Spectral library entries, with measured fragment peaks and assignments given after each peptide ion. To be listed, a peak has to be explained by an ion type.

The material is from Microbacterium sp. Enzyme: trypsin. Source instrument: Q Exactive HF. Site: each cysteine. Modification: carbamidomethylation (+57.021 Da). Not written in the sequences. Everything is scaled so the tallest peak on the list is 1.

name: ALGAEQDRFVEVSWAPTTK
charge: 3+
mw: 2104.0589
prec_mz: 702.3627
|| Peak m/z || I || Annotation ||
|| 147.113 || 0.05 || y1 ||
|| 157.134 || 1.00 || a2 ||
|| 159.092 || 0.83 || immonium W ||
|| 171.113 || 0.05 || internal LG ||
|| 185.129 || 0.28 || b2 ||
|| 230.150 || 0.03 || y2-H2O ||
|| 242.149 || 0.19 || b3 ||
|| 248.161 || 0.13 || y2 ||
|| 274.119 || 0.04 || internal SW ||
|| 428.249 || 0.12 || y4-H2O ||
|| 446.262 || 0.65 || y4 ||
|| 517.299 || 0.19 || y5 ||
|| 790.416 || 0.23 || y7 ||
|| 889.479 || 0.09 || y8 ||
|| 960.975 || 0.04 || y17 2+ ||
|| 1018.519 || 0.08 || y9 ||
|| 1216.591 || 0.11 || b11 ||
$$$$
Confidence: 99%

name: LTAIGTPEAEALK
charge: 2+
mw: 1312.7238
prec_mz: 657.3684
|| Peak m/z || I || Annotation ||
|| 129.102 || 0.04 || y1-H2O ||
|| 130.087 || 0.03 || y1-NH3 ||
|| 145.097 || 0.05 || internal TA-CO ||
|| 147.113 || 0.07 || y1 ||
|| 155.082 || 0.01 || internal TA-H2O ||
|| 157.133 || 0.33 || internal AI-CO ||
|| 159.077 || 0.03 || internal GT ||
|| 171.112 || 0.03 || internal IG ||
|| 173.092 || 0.07 || internal TA ||
|| 185.128 || 0.10 || internal AI ||
|| 187.144 || 0.33 || a2 ||
|| 197.128 || 0.75 || b2-H2O ||
|| 215.139 || 0.28 || b2 ||
|| 227.103 || 0.05 || internal PE ||
|| 242.150 || 0.04 || internal AIG ||
|| 254.150 || 0.04 || internal IGT-H2O ||
|| 258.182 || 0.01 || a3 ||
|| 260.197 || 0.03 || y2 ||
|| 268.165 || 1.00 || b3-H2O ||
|| 272.124 || 0.03 || internal AEA ||
|| 272.161 || 0.04 || internal IGT ||
|| 286.176 || 0.24 || b3 ||
|| 298.139 || 0.07 || internal PEA ||
|| 331.233 || 0.11 || y3 ||
|| 343.196 || 0.07 || internal TAIG ||
|| 379.207 || 0.02 || y7 2+ ||
|| 427.181 || 0.09 || internal PEAE ||
|| 438.271 || 0.01 || b5-H2O ||
|| 460.274 || 0.05 || y4 ||
|| 498.219 || 0.08 || internal PEAEA ||
|| 531.314 || 0.10 || y5 ||
|| 539.322 || 0.03 || b6-H2O ||
|| 611.303 || 0.06 || internal PEAEAL ||
|| 739.403 || 0.02 || y7-H2O ||
|| 757.409 || 0.60 || y7 ||
|| 858.458 || 0.16 || y8 ||
|| 897.466 || 0.18 || y9-H2O ||
|| 915.477 || 0.84 || y9 ||
|| 1010.560 || 0.05 || y10-H2O ||
|| 1028.561 || 0.23 || y10 ||
|| 1081.585 || 0.05 || y11-H2O ||
|| 1099.595 || 0.30 || y11 ||
|| 1200.646 || 0.05 || y12 ||
$$$$
Confidence: 99%